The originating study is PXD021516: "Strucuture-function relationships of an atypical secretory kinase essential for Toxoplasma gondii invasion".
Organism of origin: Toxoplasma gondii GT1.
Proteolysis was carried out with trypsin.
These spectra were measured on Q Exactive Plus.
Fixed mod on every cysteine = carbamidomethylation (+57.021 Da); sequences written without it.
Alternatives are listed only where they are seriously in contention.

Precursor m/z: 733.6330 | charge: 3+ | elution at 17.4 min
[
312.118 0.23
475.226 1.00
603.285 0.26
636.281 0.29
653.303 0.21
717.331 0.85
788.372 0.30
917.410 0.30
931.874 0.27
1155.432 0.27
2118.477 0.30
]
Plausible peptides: {"DAHSPQEEDGSEEANQGGEGR": "90%"}
PTMs: none; Chemical formula: C84H127N29O41; Calculated mass: 2197.8744 Da; Precursor mass error: +1.2 ppm; Share of listed intensity explained: 70%; Bond coverage: 6 of 20; Source protein: Aminotransferase, class V superfamily protein (TGGT1_300120, S7UGI2); Position in protein: 511-531; Organism: Toxoplasma gondii; Observed mass: 2197.877 Da; Order not shown by the fragments: D1-Q6, E7-E12, G17-R21
Assigned peaks: 475.226 y5, 603.285 y6, 636.281 b6, 717.331 y7, 788.372 y8, 917.410 y9